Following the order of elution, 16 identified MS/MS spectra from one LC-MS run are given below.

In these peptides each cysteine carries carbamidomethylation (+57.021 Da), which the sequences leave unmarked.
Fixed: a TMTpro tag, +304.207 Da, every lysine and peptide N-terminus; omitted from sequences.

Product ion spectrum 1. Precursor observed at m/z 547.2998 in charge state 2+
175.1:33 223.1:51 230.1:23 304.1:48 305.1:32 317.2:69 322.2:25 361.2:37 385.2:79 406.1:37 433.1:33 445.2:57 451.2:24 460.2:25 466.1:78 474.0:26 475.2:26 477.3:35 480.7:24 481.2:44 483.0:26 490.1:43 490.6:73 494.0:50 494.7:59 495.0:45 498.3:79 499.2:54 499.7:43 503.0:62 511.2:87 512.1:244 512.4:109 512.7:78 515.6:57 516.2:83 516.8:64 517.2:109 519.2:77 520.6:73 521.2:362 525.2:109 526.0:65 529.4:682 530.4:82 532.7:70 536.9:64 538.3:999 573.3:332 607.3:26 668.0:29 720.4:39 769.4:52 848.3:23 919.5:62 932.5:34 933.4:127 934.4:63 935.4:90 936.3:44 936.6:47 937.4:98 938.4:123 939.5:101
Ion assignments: 175.1 (y(1)) | 406.1 (b(1)) | 521.2 (b(2)) | 538.3 (p-H2O(2+)) | 573.3 (y(5)) | 720.4 (b(4)) | 848.3 (b(5)) | 919.5 (b(6))
Putative peptide: TDAQQAR
Est. probability: 0.85
Other contenders: -
Elemental formula: C38[13C]7H77N13[15N]2O16; Precursor mass error: +0.2 ppm; Matched intensity: 31%; Source protein: Enoyl-CoA hydratase (KY5_6275, A0A291QIL3); Species: Streptomyces formicae; Neutral mass: 1092.585 Da

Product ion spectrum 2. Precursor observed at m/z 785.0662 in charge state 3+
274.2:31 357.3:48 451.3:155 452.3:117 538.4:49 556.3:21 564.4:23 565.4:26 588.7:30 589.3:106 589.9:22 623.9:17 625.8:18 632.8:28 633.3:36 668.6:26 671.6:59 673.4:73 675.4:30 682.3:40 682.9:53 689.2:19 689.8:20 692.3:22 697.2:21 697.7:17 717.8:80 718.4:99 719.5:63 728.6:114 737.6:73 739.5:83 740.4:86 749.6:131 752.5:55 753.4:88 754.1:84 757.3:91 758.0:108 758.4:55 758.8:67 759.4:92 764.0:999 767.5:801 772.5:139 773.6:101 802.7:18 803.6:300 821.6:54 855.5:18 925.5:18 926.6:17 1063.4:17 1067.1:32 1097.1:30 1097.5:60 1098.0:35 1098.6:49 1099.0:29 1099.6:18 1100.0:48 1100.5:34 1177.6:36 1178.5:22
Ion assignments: 451.3 (y(1)) | 538.4 (y(2)) | 589.3 (b(8)(2+) or y(8)(2+)) | 632.8 (b(9)(2+)) | 675.4 (y(3)) | 682.3 (b(10)(2+)) | 717.8 (b(11)(2+)) | 772.5 (y(4)) | 925.5 (b(6)) | 1177.6 (b(8)) | 1178.5 (b(8)+i)
Putative peptide: NANSAYHDSVAM[+15.9949]PHSK
Est. probability: 0.90
Other contenders: -
Elemental formula: C88[13C]14H159N25[15N]4O32S; Precursor mass error: -0.4 ppm; Matched intensity: 13%; Source protein: Small ribosomal subunit protein uS8 (rpsH, A0A291QE98); Species: Streptomyces formicae; Neutral mass: 2352.177 Da

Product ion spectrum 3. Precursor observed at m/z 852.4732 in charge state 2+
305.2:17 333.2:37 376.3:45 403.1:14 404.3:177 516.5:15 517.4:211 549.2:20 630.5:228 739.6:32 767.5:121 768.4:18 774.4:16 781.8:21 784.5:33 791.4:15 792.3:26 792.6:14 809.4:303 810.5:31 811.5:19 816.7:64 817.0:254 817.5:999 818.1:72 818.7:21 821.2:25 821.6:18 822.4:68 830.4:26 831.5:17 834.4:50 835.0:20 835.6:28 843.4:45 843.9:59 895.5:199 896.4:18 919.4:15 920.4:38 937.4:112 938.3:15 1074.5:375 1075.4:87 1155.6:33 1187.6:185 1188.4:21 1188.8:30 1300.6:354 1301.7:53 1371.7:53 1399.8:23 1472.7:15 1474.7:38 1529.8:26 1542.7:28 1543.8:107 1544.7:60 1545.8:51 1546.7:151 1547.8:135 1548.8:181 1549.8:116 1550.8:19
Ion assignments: 333.2 (y(3)) | 376.3 (a(1)) | 404.3 (b(1)) | 517.4 (b(2)) | 549.2 (y(5)) | 630.5 (b(3)) | 739.6 (a(4)) | 767.5 (b(4)) | 768.4 (b(4)+i) | 791.4 (y(7)-H2O) | 792.3 (y(7)-NH3) | 809.4 (y(7)) | 810.5 (y(7)+i) | 843.4 (p-H2O(2+)) | 895.5 (b(5)) | 896.4 (b(5)+i) | 920.4 (y(8)-NH3) | 937.4 (y(8)) | 938.3 (y(8)+i) | 1074.5 (y(9)) | 1075.4 (y(9)+i) | 1155.6 (b(7)) | 1187.6 (y(10)) | 1188.4 (y(10)+i) | 1300.6 (y(11)) | 1301.7 (y(11)+i) | 1371.7 (b(9)) | 1529.8 (b(11))
Putative peptide: VLIHQPYSETGR
Est. probability: 0.99
Other contenders: -
Elemental formula: C70[13C]7H123N19[15N]2O22; Precursor mass error: -0.5 ppm; Matched intensity: 50%; Source protein: ATP-dependent Clp protease proteolytic subunit (clpP, A0A291Q7T0); Species: Streptomyces formicae; Neutral mass: 1702.932 Da

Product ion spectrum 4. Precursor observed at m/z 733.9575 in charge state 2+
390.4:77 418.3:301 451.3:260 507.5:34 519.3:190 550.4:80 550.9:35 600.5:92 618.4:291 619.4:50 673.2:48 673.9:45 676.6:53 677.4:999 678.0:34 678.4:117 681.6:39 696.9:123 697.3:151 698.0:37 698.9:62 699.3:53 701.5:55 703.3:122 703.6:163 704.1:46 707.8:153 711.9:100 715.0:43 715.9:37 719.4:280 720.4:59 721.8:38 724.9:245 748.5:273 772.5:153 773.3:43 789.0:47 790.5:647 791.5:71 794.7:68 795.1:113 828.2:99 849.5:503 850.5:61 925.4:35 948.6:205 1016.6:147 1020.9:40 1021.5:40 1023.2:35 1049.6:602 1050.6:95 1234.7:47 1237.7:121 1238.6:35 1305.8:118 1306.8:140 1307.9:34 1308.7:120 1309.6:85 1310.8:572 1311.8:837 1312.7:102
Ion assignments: 390.4 (a(1)) | 418.3 (b(1)) | 451.3 (y(1)) | 519.3 (b(2)) | 600.5 (b(3)-H2O) | 618.4 (b(3)) | 619.4 (b(3)+i) | 677.4 (y(3)) | 701.5 (b(4)-H2O) | 719.4 (b(4)) | 720.4 (b(4)+i) | 724.9 (p-H2O(2+)) | 748.5 (y(4)) | 772.5 (b(5)-H2O) | 773.3 (b(5)-H2O+i) | 790.5 (b(5)) | 791.5 (b(5)+i) | 849.5 (y(5)) | 850.5 (y(5)+i) | 948.6 (y(6)) | 1016.6 (b(7)) | 1049.6 (y(7)) | 1050.6 (y(7)+i)
Putative peptide: LTVTAPEK
Est. probability: 0.99
Other contenders: -
Elemental formula: C54[13C]14H117N11[15N]4O19; Precursor mass error: +0.2 ppm; Matched intensity: 57%; Neutral mass: 1465.900 Da

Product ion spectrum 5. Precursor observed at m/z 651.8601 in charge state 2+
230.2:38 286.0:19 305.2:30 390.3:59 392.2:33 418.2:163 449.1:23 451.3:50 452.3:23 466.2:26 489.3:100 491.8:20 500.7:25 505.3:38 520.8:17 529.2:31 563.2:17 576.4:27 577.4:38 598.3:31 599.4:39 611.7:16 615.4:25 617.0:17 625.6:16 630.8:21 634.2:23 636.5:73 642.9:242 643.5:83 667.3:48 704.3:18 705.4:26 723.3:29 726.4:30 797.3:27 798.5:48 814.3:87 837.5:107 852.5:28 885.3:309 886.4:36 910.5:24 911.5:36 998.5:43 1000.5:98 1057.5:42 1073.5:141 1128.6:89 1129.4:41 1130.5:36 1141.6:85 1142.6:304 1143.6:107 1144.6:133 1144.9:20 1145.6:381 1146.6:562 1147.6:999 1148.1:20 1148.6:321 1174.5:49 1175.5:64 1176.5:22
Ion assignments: 390.3 (a(1)) | 418.2 (b(1)) | 449.1 (y(4)-NH3) | 466.2 (y(4)) | 489.3 (b(2)) | 563.2 (y(5)-NH3) | 642.9 (p-H2O(2+)) | 667.3 (y(6)) | 705.4 (b(4)-H2O) | 723.3 (b(4)) | 797.3 (y(7)-NH3) | 814.3 (y(7)) | 837.5 (b(5)) | 885.3 (y(8)) | 886.4 (y(8)+i) | 1000.5 (b(6)) | 1057.5 (b(7)) | 1128.6 (b(8))
Putative peptide: LAFSNYGAR
Est. probability: 0.99
Other contenders: -
Elemental formula: C53[13C]7H92N14[15N]2O16; Precursor mass error: +0.3 ppm; Matched intensity: 26%; Source protein: Putative serine protease (KY5_1493, A0A291Q463); Species: Streptomyces formicae; Neutral mass: 1301.706 Da

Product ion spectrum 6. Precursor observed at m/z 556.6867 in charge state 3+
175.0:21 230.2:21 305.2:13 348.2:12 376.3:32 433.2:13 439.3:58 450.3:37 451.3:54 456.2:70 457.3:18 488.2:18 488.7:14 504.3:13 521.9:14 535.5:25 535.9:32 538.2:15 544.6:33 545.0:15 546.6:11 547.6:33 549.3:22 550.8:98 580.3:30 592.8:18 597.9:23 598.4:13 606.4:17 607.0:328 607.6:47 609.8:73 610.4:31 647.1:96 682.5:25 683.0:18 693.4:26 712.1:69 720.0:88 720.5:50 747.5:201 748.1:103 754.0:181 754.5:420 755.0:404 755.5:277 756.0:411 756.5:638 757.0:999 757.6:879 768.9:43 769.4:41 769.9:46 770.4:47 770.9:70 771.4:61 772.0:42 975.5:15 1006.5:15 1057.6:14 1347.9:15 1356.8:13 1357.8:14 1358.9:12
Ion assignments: 175.0 (y(1)) | 376.3 (b(1)) | 439.3 (y(4)-NH3) | 456.2 (y(4)) | 457.3 (y(4)+i) | 535.9 (y(7)-H2O(2+)) | 550.8 (p-H2O(3+)) | 580.3 (b(3)) | 597.9 (b(6)-H2O(2+)) | 607.0 (b(6)(2+)) | 647.1 (y(9)(2+)) | 693.4 (b(4)) | 712.1 (b(8)(2+)) | 747.5 (b(9)(2+))
Putative peptide: AGFLSKPLAR
Est. probability: 0.90
Other contenders: -
Elemental formula: C65[13C]14H132N16[15N]4O18; Precursor mass error: +0.2 ppm; Matched intensity: 17%; Source protein: Xaa-Pro dipeptidyl-peptidase C-terminal domain-containing protein (KY5_7108, A0A291QKT7); Species: Streptomyces formicae; Neutral mass: 1667.038 Da

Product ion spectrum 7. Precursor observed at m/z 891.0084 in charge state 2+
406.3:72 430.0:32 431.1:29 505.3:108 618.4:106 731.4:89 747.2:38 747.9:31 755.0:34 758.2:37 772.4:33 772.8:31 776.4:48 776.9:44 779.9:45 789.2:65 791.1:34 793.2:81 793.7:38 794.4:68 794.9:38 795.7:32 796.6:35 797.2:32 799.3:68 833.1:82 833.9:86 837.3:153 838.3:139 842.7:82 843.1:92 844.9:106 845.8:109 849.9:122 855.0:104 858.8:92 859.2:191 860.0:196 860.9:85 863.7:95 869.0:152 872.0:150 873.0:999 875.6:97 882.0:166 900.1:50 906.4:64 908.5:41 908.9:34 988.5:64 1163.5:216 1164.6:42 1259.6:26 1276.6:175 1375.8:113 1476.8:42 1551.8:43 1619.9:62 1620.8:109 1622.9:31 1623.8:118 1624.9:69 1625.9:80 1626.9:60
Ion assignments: 406.3 (b(1)) | 505.3 (b(2)) | 618.4 (b(3)) | 875.6 (b(6)) | 882.0 (p-H2O(2+)) | 906.4 (y(9)) | 1163.5 (y(12)) | 1164.6 (y(12)+i) | 1259.6 (y(13)-NH3) | 1276.6 (y(13)) | 1375.8 (y(14))
Putative peptide: TVIGTVLTSSSAANR
Est. probability: 0.99
Other contenders: -
Elemental formula: C69[13C]7H134N20[15N]2O26; Precursor mass error: +0.4 ppm; Matched intensity: 20%; Source protein: D-alanyl-D-alanine carboxypeptidase (KY5_4136c, A0A291QCF1); Species: Streptomyces formicae; Neutral mass: 1780.002 Da

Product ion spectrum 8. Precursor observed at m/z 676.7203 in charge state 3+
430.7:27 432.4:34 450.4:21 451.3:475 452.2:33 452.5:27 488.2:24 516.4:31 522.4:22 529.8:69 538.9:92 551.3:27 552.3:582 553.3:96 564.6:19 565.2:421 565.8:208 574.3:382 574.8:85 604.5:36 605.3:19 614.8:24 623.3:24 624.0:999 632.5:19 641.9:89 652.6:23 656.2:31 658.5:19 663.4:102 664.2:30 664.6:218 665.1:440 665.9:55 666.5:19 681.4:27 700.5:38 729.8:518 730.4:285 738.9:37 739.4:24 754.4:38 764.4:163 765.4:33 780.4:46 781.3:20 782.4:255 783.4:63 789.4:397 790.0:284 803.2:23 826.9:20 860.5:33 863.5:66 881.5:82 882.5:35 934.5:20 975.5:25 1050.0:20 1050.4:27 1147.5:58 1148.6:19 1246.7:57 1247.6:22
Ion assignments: 451.3 (y(1)) | 452.2 (y(1)+i) | 529.8 (b(8)-H2O(2+)) | 538.9 (b(8)(2+)) | 552.3 (y(2)) | 553.3 (y(2)+i) | 565.2 (b(9)-H2O(2+)) | 574.3 (b(9)(2+)) | 614.8 (b(10)-H2O(2+)) | 624.0 (b(10)(2+)) | 663.4 (y(3)-H2O) | 664.2 (y(3)-H2O+i) | 681.4 (y(3)) | 729.8 (b(12)-H2O(2+)) | 738.9 (b(12)(2+)) | 764.4 (y(4)-H2O) | 780.4 (b(13)-H2O(2+)) | 782.4 (y(4)) | 783.4 (y(4)+i) | 789.4 (b(13)(2+)) | 860.5 (b(6)) | 863.5 (y(5)-H2O) | 881.5 (y(5)) | 882.5 (y(5)+i) | 975.5 (b(7)) | 1147.5 (b(9)) | 1148.6 (b(9)+i) | 1246.7 (b(10)) | 1247.6 (b(10)+i)
Putative peptide: GGTNILDTAVTETK
Est. probability: 0.99
Other contenders: -
Elemental formula: C75[13C]14H152N18[15N]4O30; Precursor mass error: -0.3 ppm; Matched intensity: 69%; Source protein: Alanine--tRNA ligase (alaS, A0A291Q3J4); Species: Streptomyces formicae; Neutral mass: 2027.139 Da

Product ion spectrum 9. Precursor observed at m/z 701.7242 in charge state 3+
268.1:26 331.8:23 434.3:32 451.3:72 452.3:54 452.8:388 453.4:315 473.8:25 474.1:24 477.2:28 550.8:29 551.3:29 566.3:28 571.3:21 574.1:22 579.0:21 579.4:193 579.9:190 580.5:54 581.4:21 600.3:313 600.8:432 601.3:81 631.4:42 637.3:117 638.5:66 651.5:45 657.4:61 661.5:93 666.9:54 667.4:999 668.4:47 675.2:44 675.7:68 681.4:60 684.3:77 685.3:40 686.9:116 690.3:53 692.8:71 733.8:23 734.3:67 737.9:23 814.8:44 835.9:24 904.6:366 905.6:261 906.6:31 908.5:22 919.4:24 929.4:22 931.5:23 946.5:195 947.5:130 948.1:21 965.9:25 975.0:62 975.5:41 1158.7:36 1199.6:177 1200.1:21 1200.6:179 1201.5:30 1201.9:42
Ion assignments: 434.3 (y(1)-NH3) | 451.3 (y(1)) | 452.8 (y(6)(2+)) | 477.2 (b(2)) | 550.8 (b(9)(2+)) | 579.4 (y(9)(2+)) | 600.8 (b(10)(2+)) | 637.3 (y(3)) | 661.5 (b(4)) | 904.6 (y(6)) | 905.6 (y(6)+i) | 946.5 (b(7)) | 947.5 (b(7)+i) | 1199.6 (b(10))
Putative peptide: GDPSDGLPGVPGIGEK
Est. probability: 0.99
Other contenders: -
Elemental formula: C80[13C]14H153N19[15N]4O30; Precursor mass error: +0.1 ppm; Matched intensity: 39%; Neutral mass: 2102.151 Da

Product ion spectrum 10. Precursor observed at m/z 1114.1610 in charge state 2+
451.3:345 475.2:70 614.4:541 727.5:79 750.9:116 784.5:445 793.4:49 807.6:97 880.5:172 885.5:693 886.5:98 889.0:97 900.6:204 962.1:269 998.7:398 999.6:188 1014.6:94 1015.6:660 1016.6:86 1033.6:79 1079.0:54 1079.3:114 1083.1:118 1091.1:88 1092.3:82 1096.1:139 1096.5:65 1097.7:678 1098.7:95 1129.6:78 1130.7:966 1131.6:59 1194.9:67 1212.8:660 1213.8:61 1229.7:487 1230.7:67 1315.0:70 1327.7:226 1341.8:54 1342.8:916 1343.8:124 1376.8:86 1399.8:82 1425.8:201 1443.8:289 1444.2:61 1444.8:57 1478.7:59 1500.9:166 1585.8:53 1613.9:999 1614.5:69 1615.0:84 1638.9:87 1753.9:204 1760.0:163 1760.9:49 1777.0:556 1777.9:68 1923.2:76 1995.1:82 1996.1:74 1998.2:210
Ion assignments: 451.3 (y(1)) | 614.4 (y(2)) | 727.5 (y(3)) | 750.9 (b(8)(2+)) | 784.5 (y(4)) | 807.6 (b(9)(2+)) | 885.5 (y(5)) | 886.5 (y(5)+i) | 889.0 (b(10)(2+)) | 900.6 (b(2)) | 998.7 (y(6)) | 999.6 (y(6)+i) | 1015.6 (b(3)) | 1016.6 (b(3)+i) | 1097.7 (y(7)) | 1098.7 (y(7)+i) | 1130.7 (b(4)) | 1131.6 (b(4)+i) | 1194.9 (y(8)-H2O) | 1212.8 (y(8)) | 1213.8 (y(8)+i) | 1229.7 (b(5)) | 1230.7 (b(5)+i) | 1327.7 (y(9)) | 1342.8 (b(6)) | 1343.8 (b(6)+i) | 1425.8 (b(7)-H2O) | 1443.8 (b(7)) | 1500.9 (b(8)) | 1613.9 (b(9)) | 1760.0 (b(10)-NH3 or y(10)) | 1777.0 (b(10)) | 1777.9 (b(10)+i)
Putative peptide: YKDDVITGLYK
Est. probability: 0.99
Other contenders: -
Elemental formula: C85[13C]21H170N16[15N]6O28; Precursor mass error: -0.3 ppm; Matched intensity: 79%; Source protein: Dihydrolipoyl dehydrogenase (KY5_2165, A0A291Q6R6); Species: Streptomyces formicae; Neutral mass: 2226.307 Da

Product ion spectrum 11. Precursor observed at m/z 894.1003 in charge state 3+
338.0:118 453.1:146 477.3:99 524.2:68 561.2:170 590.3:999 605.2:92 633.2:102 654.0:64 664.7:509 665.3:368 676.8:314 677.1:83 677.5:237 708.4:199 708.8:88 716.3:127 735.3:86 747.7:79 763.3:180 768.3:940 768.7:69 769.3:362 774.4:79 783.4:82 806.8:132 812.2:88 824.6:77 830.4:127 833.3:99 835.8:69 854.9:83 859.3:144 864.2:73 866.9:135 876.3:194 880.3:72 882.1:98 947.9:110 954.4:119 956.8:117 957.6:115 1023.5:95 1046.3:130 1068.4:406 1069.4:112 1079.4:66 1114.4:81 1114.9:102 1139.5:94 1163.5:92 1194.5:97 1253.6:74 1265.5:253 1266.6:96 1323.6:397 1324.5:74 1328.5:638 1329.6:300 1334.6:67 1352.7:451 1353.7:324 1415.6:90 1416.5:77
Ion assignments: 338.0 (y(2)) | 453.1 (y(3)) | 477.3 (b(2)) | 524.2 (y(4)) | 590.3 (b(3)) | 664.7 (y(12)(2+)) | 676.8 (b(11)(2+)) | 708.4 (y(13)(2+)) | 768.3 (y(6)) | 774.4 (b(5)) | 806.8 (b(13)(2+)) | 830.4 (y(16)(2+)) | 854.9 (b(15)-H2O(2+)) | 864.2 (b(15)(2+)) | 947.9 (b(17)-H2O(2+)) | 954.4 (y(8)) | 956.8 (b(17)(2+)) | 1046.3 (y(20)(2+)) | 1068.4 (y(10)) | 1069.4 (y(10)+i) | 1114.9 (b(20)(2+)) | 1194.5 (b(9)) | 1253.6 (b(22)(2+)) | 1265.5 (b(10)) | 1266.6 (b(10)+i) | 1328.5 (y(12)) | 1329.6 (y(12)+i) | 1334.6 (b(11)-H2O) | 1352.7 (b(11)) | 1353.7 (b(11)+i) | 1415.6 (y(13)) | 1416.5 (y(13)+i)
Putative peptide: TAIPSFTGDASPYGGGEPFADYR
Est. probability: 0.99
Other contenders: -
Elemental formula: C115[13C]7H175N27[15N]2O39; Precursor mass error: +0.5 ppm; Matched intensity: 64%; Source protein: Probable allantoicase (alc, A0A291QJ86); Species: Streptomyces formicae; Neutral mass: 2679.279 Da

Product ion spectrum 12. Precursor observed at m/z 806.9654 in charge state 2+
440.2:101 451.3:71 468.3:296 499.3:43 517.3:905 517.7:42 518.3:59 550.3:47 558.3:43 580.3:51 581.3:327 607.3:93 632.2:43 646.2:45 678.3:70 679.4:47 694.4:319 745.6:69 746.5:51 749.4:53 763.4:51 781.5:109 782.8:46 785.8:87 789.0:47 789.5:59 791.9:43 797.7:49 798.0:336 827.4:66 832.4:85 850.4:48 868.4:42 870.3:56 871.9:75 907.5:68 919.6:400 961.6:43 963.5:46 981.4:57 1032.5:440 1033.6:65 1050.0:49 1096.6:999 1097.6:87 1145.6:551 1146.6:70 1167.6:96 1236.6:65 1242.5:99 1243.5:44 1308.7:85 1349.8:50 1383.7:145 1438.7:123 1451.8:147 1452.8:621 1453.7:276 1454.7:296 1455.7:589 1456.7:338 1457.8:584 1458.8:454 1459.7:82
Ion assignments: 440.2 (a(1)) | 468.3 (b(1)) | 499.3 (y(5)-H2O) | 517.3 (y(5)) | 581.3 (b(2)) | 694.4 (b(3)) | 763.4 (b(4)-H2O) | 781.5 (b(4)) | 798.0 (p-H2O(2+)) | 832.4 (y(8)) | 868.4 (b(5)) | 919.6 (y(9)) | 963.5 (b(6)-H2O) | 981.4 (b(6)) | 1032.5 (y(10)) | 1033.6 (y(10)+i) | 1096.6 (b(7)) | 1097.6 (b(7)+i) | 1145.6 (y(11)) | 1146.6 (y(11)+i) | 1167.6 (b(8)) | 1236.6 (b(9)-H2O) | 1349.8 (b(10)-H2O) | 1438.7 (b(11))
Putative peptide: YLLSSLDASLAR
Est. probability: 0.99
Other contenders: -
Elemental formula: C66[13C]7H122N16[15N]2O22; Precursor mass error: +0.4 ppm; Matched intensity: 52%; Source protein: Putative ion channel subunit (KY5_5152c, A0A291QED4); Species: Streptomyces formicae; Neutral mass: 1611.916 Da

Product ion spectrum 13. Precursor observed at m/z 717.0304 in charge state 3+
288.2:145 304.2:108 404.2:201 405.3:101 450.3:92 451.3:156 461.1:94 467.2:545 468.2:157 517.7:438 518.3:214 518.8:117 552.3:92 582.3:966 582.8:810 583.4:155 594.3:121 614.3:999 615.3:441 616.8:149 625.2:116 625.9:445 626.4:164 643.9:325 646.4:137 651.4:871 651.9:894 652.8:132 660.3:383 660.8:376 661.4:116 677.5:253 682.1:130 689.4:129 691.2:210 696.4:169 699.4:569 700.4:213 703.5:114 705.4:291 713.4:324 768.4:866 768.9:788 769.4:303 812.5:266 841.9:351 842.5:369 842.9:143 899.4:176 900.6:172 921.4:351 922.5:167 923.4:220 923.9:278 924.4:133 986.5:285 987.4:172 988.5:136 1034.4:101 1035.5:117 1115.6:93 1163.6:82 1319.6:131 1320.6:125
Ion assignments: 304.2 (y(2)) | 450.3 (y(7)(2+) or y(3)-NH3) | 467.2 (y(3)) | 468.2 (y(3)+i) | 582.3 (b(7)(2+)) | 614.3 (y(4)) | 615.3 (y(4)+i) | 616.8 (b(8)-H2O(2+)) | 625.9 (b(8)(2+)) | 660.3 (b(9)-H2O(2+)) | 677.5 (b(3)) | 696.4 (y(5)-NH3) | 713.4 (y(5)) | 768.4 (b(11)(2+)) | 812.5 (y(6)) | 841.9 (b(12)(2+)) | 899.4 (y(7)) | 921.4 (b(5)) | 922.5 (b(5)+i) | 923.4 (b(13)(2+)) | 986.5 (y(8)) | 987.4 (y(8)+i) | 1034.4 (b(6)) | 1115.6 (y(9)) | 1163.6 (b(7))
Putative peptide: ICVEDLESSVVFYER
Est. probability: 0.99
Other contenders: -
Elemental formula: C89[13C]7H150N20[15N]2O31S; Precursor mass error: -1.9 ppm; Matched intensity: 45%; Source protein: Lactoylglutathione lyase-related lyase (KY5_6837c, A0A291QK87); Species: Streptomyces formicae; Neutral mass: 2148.069 Da

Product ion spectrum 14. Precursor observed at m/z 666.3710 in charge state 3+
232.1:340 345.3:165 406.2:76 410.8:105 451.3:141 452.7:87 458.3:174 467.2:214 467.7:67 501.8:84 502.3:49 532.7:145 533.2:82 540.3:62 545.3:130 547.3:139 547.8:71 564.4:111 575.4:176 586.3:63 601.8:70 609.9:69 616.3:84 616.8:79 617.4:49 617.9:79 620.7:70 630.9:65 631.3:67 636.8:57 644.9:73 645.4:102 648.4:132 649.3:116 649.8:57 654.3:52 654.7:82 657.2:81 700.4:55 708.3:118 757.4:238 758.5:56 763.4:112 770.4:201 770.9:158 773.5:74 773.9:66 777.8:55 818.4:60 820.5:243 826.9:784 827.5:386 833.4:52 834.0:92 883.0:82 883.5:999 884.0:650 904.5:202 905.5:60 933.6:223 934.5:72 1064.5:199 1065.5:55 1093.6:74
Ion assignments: 232.1 (y(2)) | 345.3 (y(3)) | 406.2 (b(1)) | 410.8 (b(5)(2+)) | 452.7 (y(8)(2+)) | 458.3 (y(4)) | 467.2 (b(6)(2+)) | 532.7 (y(9)(2+)) | 547.3 (b(7)(2+)) | 586.3 (y(5)) | 616.3 (b(3)) | 617.9 (y(11)(2+)) | 620.7 (b(8)(2+)) | 700.4 (y(6)) | 757.4 (y(7)) | 758.5 (y(7)+i) | 763.4 (b(4)) | 770.4 (b(11)(2+)) | 820.5 (b(5)) | 826.9 (b(12)(2+)) | 883.5 (b(13)(2+)) | 904.5 (y(8)) | 933.6 (b(6)) | 934.5 (b(6)+i) | 1064.5 (y(9)) | 1065.5 (y(9)+i) | 1093.6 (b(7))
Putative peptide: TPLFGICFGNQILGR
Est. probability: 0.99
Other contenders: -
Elemental formula: C85[13C]7H146N22[15N]2O23S; Precursor mass error: +1.1 ppm; Matched intensity: 57%; Source protein: Carbamoyl phosphate synthase small chain (carA, A0A291Q454); Species: Streptomyces formicae; Neutral mass: 1996.091 Da

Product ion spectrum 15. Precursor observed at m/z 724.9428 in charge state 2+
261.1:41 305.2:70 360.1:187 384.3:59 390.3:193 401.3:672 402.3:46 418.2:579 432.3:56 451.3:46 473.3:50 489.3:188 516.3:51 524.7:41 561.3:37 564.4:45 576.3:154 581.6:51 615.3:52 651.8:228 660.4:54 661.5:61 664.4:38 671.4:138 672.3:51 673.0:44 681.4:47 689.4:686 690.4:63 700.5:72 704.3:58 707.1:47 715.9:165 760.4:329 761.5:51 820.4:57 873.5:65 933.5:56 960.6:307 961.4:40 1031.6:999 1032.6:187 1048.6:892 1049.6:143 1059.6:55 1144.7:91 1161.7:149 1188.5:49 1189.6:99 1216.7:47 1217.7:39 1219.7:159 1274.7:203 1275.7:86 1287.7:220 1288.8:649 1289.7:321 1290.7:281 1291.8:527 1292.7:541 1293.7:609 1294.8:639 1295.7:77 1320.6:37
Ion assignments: 384.3 (y(3)-NH3) | 390.3 (a(1)) | 401.3 (y(3)) | 402.3 (y(3)+i) | 418.2 (b(1)) | 489.3 (b(2)) | 516.3 (y(4)) | 576.3 (b(3)) | 661.5 (a(4)) | 671.4 (b(4)-H2O) | 672.3 (b(4)-H2O+i) | 689.4 (b(4)) | 690.4 (b(4)+i) | 715.9 (p-H2O(2+)) | 760.4 (y(6)) | 761.5 (y(6)+i) | 873.5 (y(7)) | 933.5 (b(6)) | 960.6 (y(8)) | 961.4 (y(8)+i) | 1031.6 (y(9)) | 1032.6 (y(9)+i) | 1048.6 (b(7)) | 1049.6 (b(7)+i) | 1144.7 (b(8)-NH3) | 1161.7 (b(8)) | 1274.7 (b(9)) | 1275.7 (b(9)+i)
Putative peptide: IASLPFDLLR
Est. probability: 0.99
Other contenders: -
Elemental formula: C62[13C]7H114N14[15N]2O17; Precursor mass error: -0.9 ppm; Matched intensity: 54%; Source protein: Transcriptional regulator, TetR family (KY5_6142, A0A291QH71); Species: Streptomyces formicae; Neutral mass: 1447.871 Da

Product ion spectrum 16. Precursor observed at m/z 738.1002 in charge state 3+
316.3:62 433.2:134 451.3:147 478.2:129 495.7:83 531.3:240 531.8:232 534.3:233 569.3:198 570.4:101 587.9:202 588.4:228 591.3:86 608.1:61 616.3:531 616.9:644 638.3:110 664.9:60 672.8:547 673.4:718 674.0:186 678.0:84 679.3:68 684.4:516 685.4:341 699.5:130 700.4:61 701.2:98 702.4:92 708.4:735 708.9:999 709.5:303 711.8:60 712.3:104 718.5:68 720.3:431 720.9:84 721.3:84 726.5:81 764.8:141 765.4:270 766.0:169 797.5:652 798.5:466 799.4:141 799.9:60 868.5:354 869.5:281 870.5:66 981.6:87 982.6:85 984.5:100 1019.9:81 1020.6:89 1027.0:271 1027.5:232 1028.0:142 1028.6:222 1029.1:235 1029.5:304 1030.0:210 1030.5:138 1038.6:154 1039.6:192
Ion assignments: 569.3 (y(5)) | 587.9 (b(9)(2+)) | 616.3 (b(10)(2+)) | 673.4 (b(11)(2+)) | 684.4 (y(6)) | 708.4 (b(12)(2+)) | 797.5 (y(7)) | 868.5 (y(8)) | 981.6 (y(9)) | 1019.9 (b(18)(2+)) | 1038.6 (y(10))
Putative peptide: SLAEVADALGIAIDPLLAR
Est. probability: 0.90
Other contenders: -
Elemental formula: C93[13C]7H171N23[15N]2O30; Precursor mass error: -0.5 ppm; Matched intensity: 29%; Source protein: 2-oxoadipate dioxygenase/decarboxylase (KY5_7873c, A0A291QME2); Species: Streptomyces formicae; Neutral mass: 2211.279 Da

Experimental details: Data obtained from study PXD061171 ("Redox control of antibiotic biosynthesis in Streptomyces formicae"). Source organism: Streptomyces formicae. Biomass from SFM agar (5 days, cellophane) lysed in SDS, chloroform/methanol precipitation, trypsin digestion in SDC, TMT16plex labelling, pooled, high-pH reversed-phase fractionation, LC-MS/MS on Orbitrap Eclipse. Recorded for this sample: material: whole-cell biomass; medium: SFM agar; time: 5 days growth. Protein digestion was performed with trypsin. Instrument and fragmentation method: Orbitrap Eclipse, CID. Low-resolution MS/MS; allow 0.5 m/z on fragment masses.